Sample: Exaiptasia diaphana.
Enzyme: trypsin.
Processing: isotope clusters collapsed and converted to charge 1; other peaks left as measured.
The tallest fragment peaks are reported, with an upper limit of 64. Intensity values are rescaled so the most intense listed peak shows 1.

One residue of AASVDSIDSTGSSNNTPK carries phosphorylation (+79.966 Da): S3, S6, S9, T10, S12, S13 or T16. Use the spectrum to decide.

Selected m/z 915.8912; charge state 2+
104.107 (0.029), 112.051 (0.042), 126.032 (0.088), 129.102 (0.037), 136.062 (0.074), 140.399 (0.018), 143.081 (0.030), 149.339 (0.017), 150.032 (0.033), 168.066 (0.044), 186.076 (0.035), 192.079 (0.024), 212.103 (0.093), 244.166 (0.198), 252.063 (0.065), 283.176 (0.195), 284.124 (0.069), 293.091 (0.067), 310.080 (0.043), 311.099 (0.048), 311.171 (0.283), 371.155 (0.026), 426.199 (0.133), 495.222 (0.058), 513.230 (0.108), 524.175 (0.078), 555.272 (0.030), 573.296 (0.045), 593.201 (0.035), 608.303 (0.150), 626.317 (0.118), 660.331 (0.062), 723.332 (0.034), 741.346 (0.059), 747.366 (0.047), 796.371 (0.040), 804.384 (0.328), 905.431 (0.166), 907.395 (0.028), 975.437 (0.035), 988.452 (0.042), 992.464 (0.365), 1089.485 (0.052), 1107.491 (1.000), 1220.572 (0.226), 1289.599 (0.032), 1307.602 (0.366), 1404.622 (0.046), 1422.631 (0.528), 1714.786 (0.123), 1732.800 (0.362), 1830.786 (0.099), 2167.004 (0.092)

A fit to b(5) at 524.175, y(13) at 1307.602 and y(14) at 1422.631 is obtained with S3 and not with S6. S3 fits y(11) at 1107.491, y(13) at 1307.602 and y(14) at 1422.631; the alternative, S9, fails to. Ion evidence (y(11) at 1107.491, y(13) at 1307.602 and y(14) at 1422.631) fits S3, not T10. site: S3 | peptide: AAS[Phospho]VDSIDSTGSSNNTPK.

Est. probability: 0.99
Peak annotations: 1107.491 is y(11), 1422.631 is y(14), 1307.602 is y(13), 992.464 is y(10), 804.384 is y(8), 311.171 is b(4)-H3PO4, 1220.572 is y(12), 244.166 is y(2), 905.431 is y(9), 426.199 is b(5)-H3PO4, 626.317 is b(7)-H3PO4, 513.230 is b(6)-H3PO4, 1830.786 is precursor, 212.103 is b(3)-H3PO4, 524.175 is b(5), 660.331 is y(6), 741.346 is b(8)-H3PO4, 1089.485 is y(11)-H2O, 747.366 is y(7), 1404.622 is y(14)-H2O, 573.296 is y(5), 310.080 is b(3), 129.102 is y(1)-H2O, 975.437 is y(10)-NH3, 593.201 is b(6)-H2O, 1289.599 is y(13)-H2O, 143.081 is b(2)